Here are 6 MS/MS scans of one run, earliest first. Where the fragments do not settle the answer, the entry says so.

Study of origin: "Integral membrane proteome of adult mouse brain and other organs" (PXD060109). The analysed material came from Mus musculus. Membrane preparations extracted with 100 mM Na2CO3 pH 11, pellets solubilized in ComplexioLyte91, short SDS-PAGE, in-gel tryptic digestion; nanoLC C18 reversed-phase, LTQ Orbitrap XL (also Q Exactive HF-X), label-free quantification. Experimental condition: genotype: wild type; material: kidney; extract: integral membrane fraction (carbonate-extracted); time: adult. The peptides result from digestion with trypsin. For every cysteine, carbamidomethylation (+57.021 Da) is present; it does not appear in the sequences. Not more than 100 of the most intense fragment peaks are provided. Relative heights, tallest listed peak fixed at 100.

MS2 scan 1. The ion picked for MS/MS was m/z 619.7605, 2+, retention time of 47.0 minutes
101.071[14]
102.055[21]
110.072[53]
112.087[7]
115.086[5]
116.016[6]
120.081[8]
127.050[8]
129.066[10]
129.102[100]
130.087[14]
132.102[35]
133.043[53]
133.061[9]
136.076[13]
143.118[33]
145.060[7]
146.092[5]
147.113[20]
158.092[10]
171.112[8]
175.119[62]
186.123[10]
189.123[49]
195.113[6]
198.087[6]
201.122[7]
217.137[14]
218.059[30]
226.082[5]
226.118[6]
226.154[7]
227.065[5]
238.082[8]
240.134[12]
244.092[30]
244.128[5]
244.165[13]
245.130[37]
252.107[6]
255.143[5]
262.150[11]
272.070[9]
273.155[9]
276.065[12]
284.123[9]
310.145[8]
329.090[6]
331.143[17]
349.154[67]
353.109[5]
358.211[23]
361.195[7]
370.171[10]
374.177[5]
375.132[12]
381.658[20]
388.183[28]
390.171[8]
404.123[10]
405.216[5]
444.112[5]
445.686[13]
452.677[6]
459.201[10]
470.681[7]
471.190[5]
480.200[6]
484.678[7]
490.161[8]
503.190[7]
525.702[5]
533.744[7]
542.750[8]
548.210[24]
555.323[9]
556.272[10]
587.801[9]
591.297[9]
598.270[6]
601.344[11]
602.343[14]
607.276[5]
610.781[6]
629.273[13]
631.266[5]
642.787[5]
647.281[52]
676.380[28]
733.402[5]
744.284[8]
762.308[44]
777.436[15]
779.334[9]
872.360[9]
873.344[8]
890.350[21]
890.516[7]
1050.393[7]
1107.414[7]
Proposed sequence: SGKDCVDQCGL, 99%
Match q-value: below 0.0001 | From protein: Solute carrier family 52, riboflavin transporter, member 2 (Slc52a2, Q9D8F3) | Neutral mass: 1237.506 Da
Assignments:
Imm-Q 101.071
b2-18 127.050
y1 132.102
Imm-C(cam) 133.043
b2 145.060
y2-18 171.112
y2 189.123
b3-18 255.143
b3 273.155
y3-18 331.143
y3 349.154
b4-18 370.171
DCV internal 375.132
b7(2+) 381.658
b4 388.183
DQC internal 404.123
b8(2+) 445.686
y4-18 459.201
DCVD internal 490.161
CVDQ internal 503.190
b9(2+) 525.702
b5 548.210
b6-18 629.273
b6 647.281
b7 762.308
b8-18 872.360
b8-17 873.344
b9 1050.393
b10 1107.414

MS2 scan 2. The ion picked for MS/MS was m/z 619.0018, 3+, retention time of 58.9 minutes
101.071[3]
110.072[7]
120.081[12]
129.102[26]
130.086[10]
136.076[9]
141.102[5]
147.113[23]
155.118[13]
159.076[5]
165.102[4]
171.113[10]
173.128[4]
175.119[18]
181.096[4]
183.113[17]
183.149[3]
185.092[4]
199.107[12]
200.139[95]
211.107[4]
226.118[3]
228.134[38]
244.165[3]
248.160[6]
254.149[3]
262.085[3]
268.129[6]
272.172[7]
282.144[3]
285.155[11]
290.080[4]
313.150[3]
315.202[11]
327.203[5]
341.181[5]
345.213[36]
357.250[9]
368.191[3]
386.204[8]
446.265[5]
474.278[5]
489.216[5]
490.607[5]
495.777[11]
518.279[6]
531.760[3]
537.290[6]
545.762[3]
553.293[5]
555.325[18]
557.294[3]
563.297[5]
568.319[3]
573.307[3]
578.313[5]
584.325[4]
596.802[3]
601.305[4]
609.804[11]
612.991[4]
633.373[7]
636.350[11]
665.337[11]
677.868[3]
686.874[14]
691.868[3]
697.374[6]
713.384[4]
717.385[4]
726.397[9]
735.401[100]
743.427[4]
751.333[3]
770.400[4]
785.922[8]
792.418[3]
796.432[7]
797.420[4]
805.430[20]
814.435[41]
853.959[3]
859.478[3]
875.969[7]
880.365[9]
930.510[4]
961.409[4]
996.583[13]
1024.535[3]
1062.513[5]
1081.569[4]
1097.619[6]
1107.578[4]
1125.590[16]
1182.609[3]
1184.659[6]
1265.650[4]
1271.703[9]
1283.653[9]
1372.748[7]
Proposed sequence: NLGTPTSSTPRPSITPTK, 99%
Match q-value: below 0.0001 | Neutral mass: 1853.984 Da
Assignments:
y1-18 129.102
y1-17 130.086
y1 147.113
GT internal 159.076
LG internal 171.113
TP-18 internal 181.096
PS internal 185.092
TP internal 199.107
a2 200.139
b2-17 211.107
b2 228.134
y2 248.160
b3-17 268.129
b3 285.155
y3-18 327.203
y3 345.213
b4-18 368.191
b4 386.204
y4 446.265
y11-17(2+) 584.325
b12-17(2+) 596.802
precursor-18(3+) 612.991
y12(2+) 636.350
y13-18(2+) 677.868
y13(2+) 686.874
y7-17 726.397
y14(2+) 735.401
y7 743.427
y15(2+) 785.922
y16-18(2+) 805.430
y16(2+) 814.435
y9 996.583
y10 1097.619
y11 1184.659
y12 1271.703
y13 1372.748

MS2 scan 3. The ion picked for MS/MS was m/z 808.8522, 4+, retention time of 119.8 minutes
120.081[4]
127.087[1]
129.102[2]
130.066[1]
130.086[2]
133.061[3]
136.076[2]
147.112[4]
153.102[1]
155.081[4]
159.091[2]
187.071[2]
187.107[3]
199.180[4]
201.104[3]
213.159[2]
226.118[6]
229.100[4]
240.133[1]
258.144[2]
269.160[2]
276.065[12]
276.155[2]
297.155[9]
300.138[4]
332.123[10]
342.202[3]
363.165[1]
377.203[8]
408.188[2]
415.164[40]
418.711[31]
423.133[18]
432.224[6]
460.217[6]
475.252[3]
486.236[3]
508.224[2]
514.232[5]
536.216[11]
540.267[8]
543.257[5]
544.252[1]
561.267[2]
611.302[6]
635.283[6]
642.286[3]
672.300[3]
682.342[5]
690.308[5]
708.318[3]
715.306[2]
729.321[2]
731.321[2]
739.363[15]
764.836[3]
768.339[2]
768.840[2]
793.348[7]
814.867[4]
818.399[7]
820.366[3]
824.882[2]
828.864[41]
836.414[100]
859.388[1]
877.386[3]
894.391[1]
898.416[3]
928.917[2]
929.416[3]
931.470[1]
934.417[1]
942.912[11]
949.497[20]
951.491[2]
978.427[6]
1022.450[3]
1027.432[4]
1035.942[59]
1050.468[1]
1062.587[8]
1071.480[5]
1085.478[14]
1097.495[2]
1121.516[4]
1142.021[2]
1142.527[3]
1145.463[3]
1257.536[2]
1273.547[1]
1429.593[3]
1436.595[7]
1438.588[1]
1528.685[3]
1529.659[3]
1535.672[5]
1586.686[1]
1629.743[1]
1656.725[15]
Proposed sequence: ILDVPLCKEDCQQWWEDCQSSFTCK, 60%
Neutral mass: 3231.380 Da
Assignments:
Imm-F 120.081
y1-18 129.102
y1-17 130.086
y1 147.112
Imm-W 159.091
a2 199.180
b3 342.202
y3 408.188
y5 642.286
y6 729.321
Probable second peptide in the scan: DCFIVYQGHHGDVGAPMADVILPGAAYTEK/4 at m/z 808.64, with b2 276.065, y2 276.155, y3 377.203, b3 423.133, b4 536.216, y4 540.267, y5 611.302, b5 635.283, y6 682.342, y7 739.363, y8 836.414, y9 949.497, b10 1257.536, b12 1429.593, b15 1656.725

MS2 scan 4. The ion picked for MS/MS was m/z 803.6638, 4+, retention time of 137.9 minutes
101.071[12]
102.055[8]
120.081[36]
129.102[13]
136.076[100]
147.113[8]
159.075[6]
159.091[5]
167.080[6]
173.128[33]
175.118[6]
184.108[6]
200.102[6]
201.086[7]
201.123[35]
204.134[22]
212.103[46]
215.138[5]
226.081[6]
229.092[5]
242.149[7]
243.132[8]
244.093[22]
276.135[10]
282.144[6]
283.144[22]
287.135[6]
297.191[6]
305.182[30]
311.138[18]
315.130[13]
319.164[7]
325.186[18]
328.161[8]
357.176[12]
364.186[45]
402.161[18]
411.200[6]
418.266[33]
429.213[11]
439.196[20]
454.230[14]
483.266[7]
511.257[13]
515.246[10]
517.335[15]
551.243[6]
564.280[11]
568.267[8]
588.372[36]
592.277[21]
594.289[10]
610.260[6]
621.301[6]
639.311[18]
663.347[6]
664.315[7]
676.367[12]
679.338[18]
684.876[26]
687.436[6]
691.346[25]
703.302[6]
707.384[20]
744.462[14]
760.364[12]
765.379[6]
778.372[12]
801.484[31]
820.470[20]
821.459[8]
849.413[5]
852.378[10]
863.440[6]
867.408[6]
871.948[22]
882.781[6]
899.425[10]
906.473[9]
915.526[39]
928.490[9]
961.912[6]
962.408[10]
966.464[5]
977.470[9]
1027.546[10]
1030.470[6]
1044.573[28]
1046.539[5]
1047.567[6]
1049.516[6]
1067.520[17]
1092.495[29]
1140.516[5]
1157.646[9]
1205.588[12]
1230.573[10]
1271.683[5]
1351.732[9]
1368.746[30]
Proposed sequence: SIYFQPPSFYVSAQDLPNIENGGVAVLTGK, 99%
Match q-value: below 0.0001 | From protein: Apoptosis-inducing factor 1, mitochondrial (Aifm1, Q9Z0X1) | Neutral mass: 3210.626 Da
Assignments:
Imm-Q 101.071
Imm-E 102.055
Imm-F 120.081
y1-18 129.102
Imm-Y 136.076
y1 147.113
SA internal 159.075
a2 173.128
PN-28 internal 184.108
AQ internal 200.102
b2 201.123
y2 204.134
PN internal 212.103
LT internal 215.138
NGG internal 229.092
IE internal 243.132
QD internal 244.093
FQ internal 276.135
PPS internal 282.144
YF-28 internal 283.144
SAQ internal 287.135
y3 305.182
YF internal 311.138
AQD internal 315.130
LPN internal 325.186
NGGV internal 328.161
QDL internal 357.176
b3 364.186
SAQD internal 402.161
y4 418.266
PPSF internal 429.213
YFQ internal 439.196
QDLP internal 454.230
b4 511.257
y5 517.335
y6 588.372
PPSFY internal 592.277
PSFYV internal 594.289
b5-18 621.301
b5 639.311
y14-17(2+) 676.367
y14(2+) 684.876
y7 687.436
PPSFYV internal 691.346
y8 744.462
y9 801.484
y10 915.526
y11-17 1027.546
y11 1044.573
b9-18 1049.516
b9 1067.520
y12 1157.646
b10 1230.573
y14-17 1351.732
y14 1368.746

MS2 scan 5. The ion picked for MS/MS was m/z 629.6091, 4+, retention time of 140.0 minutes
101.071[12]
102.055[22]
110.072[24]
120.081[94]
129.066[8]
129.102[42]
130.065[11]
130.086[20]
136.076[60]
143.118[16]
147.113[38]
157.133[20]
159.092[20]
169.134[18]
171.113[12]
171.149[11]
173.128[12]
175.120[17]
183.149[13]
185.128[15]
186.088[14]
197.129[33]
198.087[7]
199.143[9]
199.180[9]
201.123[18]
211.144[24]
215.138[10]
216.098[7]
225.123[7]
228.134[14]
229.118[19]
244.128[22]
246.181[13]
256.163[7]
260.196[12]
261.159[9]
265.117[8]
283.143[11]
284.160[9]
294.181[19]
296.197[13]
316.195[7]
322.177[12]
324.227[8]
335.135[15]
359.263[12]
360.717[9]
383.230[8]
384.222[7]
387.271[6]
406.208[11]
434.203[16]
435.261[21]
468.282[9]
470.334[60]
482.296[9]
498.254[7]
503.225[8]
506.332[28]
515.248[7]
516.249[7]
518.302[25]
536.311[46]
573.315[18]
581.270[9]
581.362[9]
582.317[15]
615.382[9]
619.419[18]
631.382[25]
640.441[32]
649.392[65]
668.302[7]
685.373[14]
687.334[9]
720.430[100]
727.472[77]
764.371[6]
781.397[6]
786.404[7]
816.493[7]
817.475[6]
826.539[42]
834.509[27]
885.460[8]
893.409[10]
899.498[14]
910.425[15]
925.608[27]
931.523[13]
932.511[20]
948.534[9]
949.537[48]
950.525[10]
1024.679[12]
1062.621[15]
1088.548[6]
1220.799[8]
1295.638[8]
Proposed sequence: YGNVFSLELGQSPVVVVSGLPLIK, 99%
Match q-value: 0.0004 | From protein: Cytochrome P450 2J5 (Cyp2j5, O54749) | Neutral mass: 2514.407 Da
Assignments:
Imm-Q 101.071
Imm-E 102.055
Imm-F 120.081
y1-18 129.102
y1-17 130.086
Imm-Y 136.076
y1 147.113
VSG internal 244.128
y2 260.196
SPV internal 284.160
PVV internal 296.197
LPL internal 324.227
b3 335.135
SPVV internal 383.230
a4 406.208
b4 434.203
y4 470.334
b5 581.270
PVVVVS internal 581.362
y6 640.441
b6 668.302
y7 727.472
y8 826.539
b8-17 893.409
b8 910.425
y9 925.608
y10 1024.679
y12 1220.799
b12 1295.638

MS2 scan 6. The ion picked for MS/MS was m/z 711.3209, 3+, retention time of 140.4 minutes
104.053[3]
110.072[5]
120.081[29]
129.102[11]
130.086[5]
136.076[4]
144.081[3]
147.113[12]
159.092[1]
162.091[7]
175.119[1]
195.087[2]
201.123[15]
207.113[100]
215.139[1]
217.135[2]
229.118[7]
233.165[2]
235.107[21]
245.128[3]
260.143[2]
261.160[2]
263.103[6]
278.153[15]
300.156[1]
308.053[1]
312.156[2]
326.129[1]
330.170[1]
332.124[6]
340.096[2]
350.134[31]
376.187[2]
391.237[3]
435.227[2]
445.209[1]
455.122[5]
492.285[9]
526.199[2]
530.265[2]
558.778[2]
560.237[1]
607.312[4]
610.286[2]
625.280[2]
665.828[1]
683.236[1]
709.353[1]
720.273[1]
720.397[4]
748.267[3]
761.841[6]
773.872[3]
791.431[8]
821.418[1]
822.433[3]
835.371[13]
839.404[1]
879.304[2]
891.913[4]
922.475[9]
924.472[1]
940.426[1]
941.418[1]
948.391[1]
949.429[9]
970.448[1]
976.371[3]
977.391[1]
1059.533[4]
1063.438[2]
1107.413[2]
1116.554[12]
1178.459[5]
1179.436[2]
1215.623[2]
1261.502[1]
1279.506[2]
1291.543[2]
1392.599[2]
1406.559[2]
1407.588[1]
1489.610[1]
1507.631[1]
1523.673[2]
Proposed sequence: SFDIFCDVGH[+15.9949]M[+15.9949]ALDTLMK, 99%
From protein: Cytochrome P450 4B1 (Cyp4b1, Q64462) | Neutral mass: 2130.941 Da
Assignments:
Imm-M 104.053
Imm-H 110.072
Imm-F 120.081
y1-18 129.102
y1-17 130.086
y1 147.113
DI-28 internal 201.123
a2 207.113
TL internal 215.139
DI internal 229.118
IF-28 internal 233.165
b2 235.107
y2-18 260.143
IF internal 261.160
FD internal 263.103
y2 278.153
ALD internal 300.156
b3-18 332.124
b3 350.134
FDI internal 376.187
y3 391.237
b4-18 445.209
y4 492.285
y5 607.312
b5 610.286
y6 720.397
y13(2+) 761.841
y7 791.431
y14(2+) 835.371
y15(2+) 891.913
y16-18(2+) 940.426
y16(2+) 949.429
b13-18 1507.631